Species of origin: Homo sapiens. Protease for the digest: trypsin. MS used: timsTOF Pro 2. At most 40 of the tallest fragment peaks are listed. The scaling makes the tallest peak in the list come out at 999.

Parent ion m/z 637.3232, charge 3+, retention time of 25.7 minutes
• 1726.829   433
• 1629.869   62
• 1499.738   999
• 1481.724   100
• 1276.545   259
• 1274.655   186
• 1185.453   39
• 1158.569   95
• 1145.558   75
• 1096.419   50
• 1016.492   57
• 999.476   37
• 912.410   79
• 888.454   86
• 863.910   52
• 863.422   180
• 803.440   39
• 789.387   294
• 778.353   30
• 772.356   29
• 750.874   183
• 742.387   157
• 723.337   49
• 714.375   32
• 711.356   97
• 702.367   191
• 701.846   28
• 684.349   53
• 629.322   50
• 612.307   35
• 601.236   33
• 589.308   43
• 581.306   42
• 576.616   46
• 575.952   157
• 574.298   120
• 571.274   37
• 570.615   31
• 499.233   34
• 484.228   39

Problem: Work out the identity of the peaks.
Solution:
ion	m/z
y5	574.298
y7 +SQ	789.387
y8 +V	888.454
y9 +Q	1016.492
y10 +E	1145.558
y12^2 +EK	701.846
y13 +P	1499.738
y15^2 +PE	863.422
y15^3	575.952
y6-H2O	684.349
y7-NH3	772.356
y9-NH3	999.476
y13-H2O	1481.724

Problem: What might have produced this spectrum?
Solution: LAPEPEKEQVSQSSQPR
P(correct): 99%